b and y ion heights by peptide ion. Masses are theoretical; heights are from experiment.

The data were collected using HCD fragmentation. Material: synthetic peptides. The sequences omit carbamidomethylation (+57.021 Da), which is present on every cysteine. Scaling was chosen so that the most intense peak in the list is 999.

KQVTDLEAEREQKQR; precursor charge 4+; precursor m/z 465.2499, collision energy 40
175.119 220 y1+
257.161 50 b2+
303.178 90 y2+
348.856 20 y8+++
356.229 120 b3+
422.741 150 y6++
431.272 60 y3+
457.277 40 b4+
487.262 140 y7++
522.781 999 y8++
559.331 70 y4+
572.304 380 b5+
587.302 639 y9++
643.844 150 y10++
685.388 70 b6+
688.374 70 y5+
701.358 80 y11++
751.882 50 y12++

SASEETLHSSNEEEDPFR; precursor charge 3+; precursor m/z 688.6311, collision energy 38
159.076 240 b2+
175.119 150 y1+
210.124 20 y3++
246.108 40 b3+
322.187 20 y2+
419.240 999 y3+
534.267 70 y4+
663.310 80 y5+
673.784 70 y11++
792.352 80 y6+
845.371 10 y14++
921.395 40 y7+
953.409 10 y16++
1035.438 30 y8+
1122.470 80 y9+
1209.502 170 y10+
1346.561 60 y11+

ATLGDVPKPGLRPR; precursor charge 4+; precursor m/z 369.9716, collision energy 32
173.092 90 b2+
175.119 40 y1+
272.172 50 y2+
307.531 110 y8+++
340.554 30 y9+++
348.219 450 y6++
397.903 90 y11+++
412.267 130 y7++
435.598 30 y12+++
460.793 999 y8++
510.327 509 y9++
567.841 90 y10++
596.352 460 y11++
598.378 20 y5+
652.893 20 y12++
695.431 390 y6+
823.526 30 y7+
920.579 40 y8+